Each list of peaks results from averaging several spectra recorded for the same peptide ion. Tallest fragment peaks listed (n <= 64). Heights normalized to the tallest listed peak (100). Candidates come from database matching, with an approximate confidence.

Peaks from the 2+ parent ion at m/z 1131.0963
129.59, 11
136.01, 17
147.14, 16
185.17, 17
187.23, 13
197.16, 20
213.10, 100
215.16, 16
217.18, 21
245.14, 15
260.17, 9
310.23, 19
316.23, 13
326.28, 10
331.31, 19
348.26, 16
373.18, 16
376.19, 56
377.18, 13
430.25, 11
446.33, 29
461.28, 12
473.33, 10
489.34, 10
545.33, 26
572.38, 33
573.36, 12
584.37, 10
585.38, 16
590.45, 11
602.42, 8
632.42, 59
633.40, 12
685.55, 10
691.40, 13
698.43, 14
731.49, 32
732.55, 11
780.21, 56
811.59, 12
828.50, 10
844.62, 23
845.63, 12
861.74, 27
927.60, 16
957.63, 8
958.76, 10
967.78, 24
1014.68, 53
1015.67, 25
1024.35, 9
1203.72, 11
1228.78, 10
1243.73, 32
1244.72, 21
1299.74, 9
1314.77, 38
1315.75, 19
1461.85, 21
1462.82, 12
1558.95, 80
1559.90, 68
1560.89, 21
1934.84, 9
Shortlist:
1. LTIPDYPFANDGLLVWDAIK 0.99
PTMs: none
Chemical formula: C108H161N23O30
Calculated monoisotopic mass: 2260.1780 Da
Explained intensity: 59%
Cleavages seen: 16 of 19
Labelled peaks:
129.59, 11 <?>
136.01, 17 <immonium Y>
147.14, 16 <y1>
185.17, 17 <?>
187.23, 13 <a2>
197.16, 20 <b2-H2O>
213.10, 100 <?>
215.16, 16 <b2>
217.18, 21 <?>
245.14, 15 <?>
260.17, 9 <y2>
310.23, 19 <b3-H2O>
316.23, 13 <?>
326.28, 10 <?>
331.31, 19 <y3>
348.26, 16 <?>
373.18, 16 <?>
376.19, 56 <?>
377.18, 13 <?>
430.25, 11 <?>
446.33, 29 <y4>
461.28, 12 <?>
473.33, 10 <?>
489.34, 10 <?>
545.33, 26 <?>
572.38, 33 <?>
573.36, 12 <?>
584.37, 10 <?>
585.38, 16 <?>
590.45, 11 <?>
602.42, 8 <?>
632.42, 59 <y5>
633.40, 12 <y5 13C>
685.55, 10 <b6-H2O>
691.40, 13 <?>
698.43, 14 <?>
731.49, 32 <y6>
732.55, 11 <y6 13C>
780.21, 56 <y14++>
811.59, 12 <?>
828.50, 10 <?>
844.62, 23 <y7>
845.63, 12 <y7 13C>
861.74, 27 <y15++>
927.60, 16 <?>
957.63, 8 <y8>
958.76, 10 <y17-H2O++>
967.78, 24 <y17++>
1014.68, 53 <y9>
1015.67, 25 <y9 13C>
1024.35, 9 <y18++>
1203.72, 11 <?>
1228.78, 10 <?>
1243.73, 32 <y11>
1244.72, 21 <y11 13C>
1299.74, 9 <?>
1314.77, 38 <y12>
1315.75, 19 <y12 13C>
1461.85, 21 <y13>
1462.82, 12 <y13 13C>
1558.95, 80 <y14>
1559.90, 68 <y14 13C>
1560.89, 21 <?>
1934.84, 9 <?>

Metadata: The material is from Zea mays. Fragmentation: HCD. Fragment tolerance: 0.5 m/z.